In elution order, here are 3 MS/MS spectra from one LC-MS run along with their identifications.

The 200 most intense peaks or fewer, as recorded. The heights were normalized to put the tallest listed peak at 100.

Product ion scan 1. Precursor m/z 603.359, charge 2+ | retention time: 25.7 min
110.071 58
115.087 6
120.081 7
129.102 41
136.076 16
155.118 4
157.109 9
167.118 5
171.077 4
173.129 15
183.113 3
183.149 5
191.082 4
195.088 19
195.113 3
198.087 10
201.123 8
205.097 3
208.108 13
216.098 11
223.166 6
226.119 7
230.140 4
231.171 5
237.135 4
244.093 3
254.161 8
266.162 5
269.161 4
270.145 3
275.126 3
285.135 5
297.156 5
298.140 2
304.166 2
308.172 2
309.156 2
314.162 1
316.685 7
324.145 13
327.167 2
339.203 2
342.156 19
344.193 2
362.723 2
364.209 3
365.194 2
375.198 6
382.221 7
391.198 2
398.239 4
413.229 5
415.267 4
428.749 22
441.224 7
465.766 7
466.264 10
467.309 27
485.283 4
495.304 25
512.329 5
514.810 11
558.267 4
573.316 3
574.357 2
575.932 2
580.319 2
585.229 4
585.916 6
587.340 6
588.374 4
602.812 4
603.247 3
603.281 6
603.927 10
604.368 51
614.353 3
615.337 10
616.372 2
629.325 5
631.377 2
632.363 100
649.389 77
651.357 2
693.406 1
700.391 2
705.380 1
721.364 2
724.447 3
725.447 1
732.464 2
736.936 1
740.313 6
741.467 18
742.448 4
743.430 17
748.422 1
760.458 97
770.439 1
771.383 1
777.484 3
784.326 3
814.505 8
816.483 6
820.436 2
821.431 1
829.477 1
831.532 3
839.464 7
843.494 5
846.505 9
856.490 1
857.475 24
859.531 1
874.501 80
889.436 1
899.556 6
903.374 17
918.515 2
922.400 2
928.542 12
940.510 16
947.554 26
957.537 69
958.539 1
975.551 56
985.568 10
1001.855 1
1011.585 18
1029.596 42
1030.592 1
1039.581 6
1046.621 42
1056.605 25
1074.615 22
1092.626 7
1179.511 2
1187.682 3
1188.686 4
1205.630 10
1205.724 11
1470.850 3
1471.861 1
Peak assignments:
* 231.171 = y2
* 574.357 = y5
* 254.161 = b2
* 382.221 = b3
* 495.304 = b4
* 632.363 = b5
* 316.685 = b5^2+
* 760.458 = b6
* 874.501 = b7
* 975.551 = b8
* 1074.615 = b9
* 693.406 = y6-H2O
* 237.135 = b2-NH3
* 364.209 = b3-H2O
* 365.194 = b3-NH3
* 614.353 = b5-H2O
* 615.337 = b5-NH3
* 308.172 = b5-NH3^2+
* 742.448 = b6-H2O
* 743.430 = b6-NH3
* 856.490 = b7-H2O
* 857.475 = b7-NH3
* 428.749 = b7-H2O^2+
* 957.537 = b8-H2O
* 1056.605 = b9-H2O
* 467.309 = a4
* 604.368 = a5
* 732.464 = a6
* 846.505 = a7
* 947.554 = a8
* 1046.621 = a9
* 173.129 = int TV-CO
* 183.113 = int TV-H2O
* 198.087 = int NT-H2O
* 201.123 = int TV
* 216.098 = int NT
* 226.119 = int PQ
* 266.162 = int HK
* 339.203 = int PQL
* 344.193 = int KNT
* 110.071 = immonium H
* 958.539 = b8-H2O isotope
Sequence: RPQLHKNTVL
Probability correct: 0.99
Theoretical neutral mass: 1204.7040 Da
Protein match: E3 ubiquitin/ISG15 ligase TRIM25 (TRIM25, Q14258)

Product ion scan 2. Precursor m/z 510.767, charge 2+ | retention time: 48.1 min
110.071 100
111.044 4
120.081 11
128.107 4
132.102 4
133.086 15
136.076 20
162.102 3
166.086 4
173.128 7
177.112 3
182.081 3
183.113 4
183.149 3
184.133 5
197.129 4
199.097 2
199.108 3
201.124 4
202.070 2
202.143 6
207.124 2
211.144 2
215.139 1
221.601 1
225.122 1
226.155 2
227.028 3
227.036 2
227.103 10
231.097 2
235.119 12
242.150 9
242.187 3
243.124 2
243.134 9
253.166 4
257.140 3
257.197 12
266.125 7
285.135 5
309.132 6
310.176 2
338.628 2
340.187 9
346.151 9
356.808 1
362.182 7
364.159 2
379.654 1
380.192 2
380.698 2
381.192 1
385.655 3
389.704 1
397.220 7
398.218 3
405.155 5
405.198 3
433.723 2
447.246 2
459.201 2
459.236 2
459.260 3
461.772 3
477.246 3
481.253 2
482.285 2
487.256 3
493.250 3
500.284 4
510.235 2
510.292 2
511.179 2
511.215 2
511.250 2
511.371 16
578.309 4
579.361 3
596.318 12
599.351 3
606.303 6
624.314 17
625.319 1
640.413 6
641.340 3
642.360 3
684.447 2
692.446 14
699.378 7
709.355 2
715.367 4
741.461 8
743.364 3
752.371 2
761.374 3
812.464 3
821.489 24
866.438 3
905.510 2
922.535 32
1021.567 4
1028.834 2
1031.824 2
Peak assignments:
* 132.102 = y1
* 397.220 = y3
* 235.119 = b2
* 364.159 = b3
* 477.246 = b4
* 624.314 = b5
* 761.374 = b6
* 242.150 = y2-H2O
* 243.134 = y2-NH3
* 380.192 = y3-NH3
* 866.438 = y7-NH3
* 433.723 = y7-NH3^2+
* 346.151 = b3-H2O
* 459.236 = b4-H2O
* 606.303 = b5-H2O
* 743.364 = b6-H2O
* 207.124 = a2
* 596.318 = a5
* 340.187 = int PEL
* 398.218 = int LFH
* 487.256 = int PELF
* 752.371 = int PELFHQ
* 110.071 = immonium H
* 120.081 = immonium F
* 381.192 = y3-NH3 isotope
* 625.319 = b5 isotope
Sequence: HPELFHQL
Probability correct: 0.99
Theoretical neutral mass: 1019.5189 Da
Protein match: Gem-associated protein 5 (GEMIN5, Q8TEQ6)

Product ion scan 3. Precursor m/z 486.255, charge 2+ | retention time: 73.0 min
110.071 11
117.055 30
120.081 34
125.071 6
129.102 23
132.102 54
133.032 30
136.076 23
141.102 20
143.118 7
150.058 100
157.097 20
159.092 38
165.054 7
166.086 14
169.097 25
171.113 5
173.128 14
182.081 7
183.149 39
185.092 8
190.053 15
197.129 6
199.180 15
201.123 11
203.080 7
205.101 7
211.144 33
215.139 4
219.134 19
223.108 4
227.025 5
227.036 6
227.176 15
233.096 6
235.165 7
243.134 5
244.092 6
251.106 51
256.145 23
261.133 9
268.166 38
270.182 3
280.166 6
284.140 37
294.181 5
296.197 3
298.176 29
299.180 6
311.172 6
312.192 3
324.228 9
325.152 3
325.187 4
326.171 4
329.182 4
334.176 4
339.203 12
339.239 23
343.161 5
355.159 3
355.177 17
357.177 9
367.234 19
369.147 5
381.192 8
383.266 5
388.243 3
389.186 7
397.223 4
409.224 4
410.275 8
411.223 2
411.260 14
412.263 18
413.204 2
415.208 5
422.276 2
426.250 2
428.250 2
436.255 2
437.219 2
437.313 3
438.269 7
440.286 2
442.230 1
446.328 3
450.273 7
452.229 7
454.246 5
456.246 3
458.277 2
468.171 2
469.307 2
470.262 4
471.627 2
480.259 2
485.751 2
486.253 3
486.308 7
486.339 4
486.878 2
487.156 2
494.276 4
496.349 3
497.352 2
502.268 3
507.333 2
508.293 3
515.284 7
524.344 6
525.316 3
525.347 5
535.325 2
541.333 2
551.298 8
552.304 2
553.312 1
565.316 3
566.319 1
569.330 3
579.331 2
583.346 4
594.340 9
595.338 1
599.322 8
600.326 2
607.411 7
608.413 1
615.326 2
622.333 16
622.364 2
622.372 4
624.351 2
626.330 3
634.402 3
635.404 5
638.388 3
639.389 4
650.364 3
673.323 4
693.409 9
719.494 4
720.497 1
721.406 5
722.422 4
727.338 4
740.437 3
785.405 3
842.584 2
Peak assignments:
* 150.058 = y1
* 251.106 = y2
* 169.097 = b2
* 355.177 = b3
* 452.229 = b4
* 565.316 = b5
* 622.333 = b6
* 721.406 = b7
* 233.096 = y2-H2O
* 389.186 = y4-H2O
* 502.268 = y5-H2O
* 599.322 = y6-H2O
* 785.405 = y7-H2O
* 141.102 = a2
* 594.340 = a6
* 693.409 = a7
* 486.253 = precursor^2+
* 268.166 = int PIG
* 270.182 = int IGV
* 367.234 = int PIGV
* 381.192 = int PWP
* 397.223 = int WPI
* 454.246 = int WPIG
* 494.276 = int PWPI
* 551.298 = int PWPIG
* 650.364 = int PWPIGV
* 159.092 = immonium W
* 552.304 = int PWPIG isotope
* 553.312 = int PWPIG 2nd isotope
* 566.319 = b5 isotope
* 595.338 = a6 isotope
* 600.326 = y6-H2O isotope
Sequence: APWPIGVTM
Probability correct: 0.99
Theoretical neutral mass: 970.4946 Da
Protein match: Pre-mRNA-splicing factor 18 (PRPF18, Q99633)

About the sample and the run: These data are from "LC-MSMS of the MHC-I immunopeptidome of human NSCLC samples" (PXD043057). Organism: Homo sapiens. Experimental condition: material: lung tumor tissue; clinical group: non-small cell lung carcinoma; extract: MHC class I immunoprecipitation (W6/32), eluted peptides. Was there a digestion step? No, the peptides were measured without protease treatment. Run on orbitrap.